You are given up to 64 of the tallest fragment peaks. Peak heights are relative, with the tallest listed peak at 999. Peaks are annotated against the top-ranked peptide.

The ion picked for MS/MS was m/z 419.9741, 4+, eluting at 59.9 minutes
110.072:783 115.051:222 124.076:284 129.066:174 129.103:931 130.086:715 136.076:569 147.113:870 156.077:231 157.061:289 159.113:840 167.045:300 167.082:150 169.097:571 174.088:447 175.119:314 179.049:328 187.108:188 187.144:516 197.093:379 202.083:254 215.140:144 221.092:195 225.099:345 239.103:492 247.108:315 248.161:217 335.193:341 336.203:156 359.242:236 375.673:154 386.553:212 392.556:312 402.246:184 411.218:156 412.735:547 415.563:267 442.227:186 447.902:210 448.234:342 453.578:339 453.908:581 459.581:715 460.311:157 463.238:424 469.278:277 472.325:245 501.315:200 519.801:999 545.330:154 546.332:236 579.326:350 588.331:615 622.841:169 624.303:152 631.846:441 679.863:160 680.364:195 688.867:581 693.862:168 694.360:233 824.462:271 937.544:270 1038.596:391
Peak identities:
y1 +K: 147.113
y2 +T: 248.161
y3 +S: 335.193
y7: 824.462
y7++: 412.735
y8 +I: 937.544
y8++: 469.278
y9 +T: 1038.596
y9++: 519.801
y10++ +H: 588.331
y10+++: 392.556
y11++ +S: 631.846
y12++ +N: 688.867
y12+++: 459.581
b2 +NS: 202.083
b12+++: 448.234
y1-H2O: 129.103
y1-NH3: 130.086
y10-H2O++: 579.326
y11-H2O++: 622.841
y12-H2O++: 679.863
a2: 174.088
internal SV-CO: 159.113
internal SV-H2O: 169.097
internal SV: 187.108
internal TI-CO: 187.144
internal TI: 215.140
internal SH: 225.099
immonium H: 110.072
immonium Y: 136.076
y12-H2O++ 13C: 680.364
Putative IDs: {"NSVNSHTIGRYISTK": "99%"}
Chemical formula: C71H117N23O24
Calculated monoisotopic mass: 1675.8642 Da
Mass error: +1.9 ppm
Protein match: Protein-glutamine gamma-glutamyltransferase E (TGM3, Q08188)
Position in protein: 412-426
Precursor neutral mass: 1675.867 Da
Residues whose order the peaks leave open: N1-S2, G9-I12

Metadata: The analysed material came from Homo sapiens. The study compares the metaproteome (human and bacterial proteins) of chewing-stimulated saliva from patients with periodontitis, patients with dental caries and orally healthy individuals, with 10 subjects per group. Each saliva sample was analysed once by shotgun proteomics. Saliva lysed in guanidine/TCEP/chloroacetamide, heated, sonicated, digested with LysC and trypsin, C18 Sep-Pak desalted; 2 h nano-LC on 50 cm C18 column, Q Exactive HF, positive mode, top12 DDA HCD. Conditions of this sample: material: stimulated saliva; extract: LysC and trypsin digest; method: nano-LC C18 reversed phase, Q Exactive HF, top12 DDA HCD. Digestion was done with trypsin. Spectra were acquired by HCD fragmentation.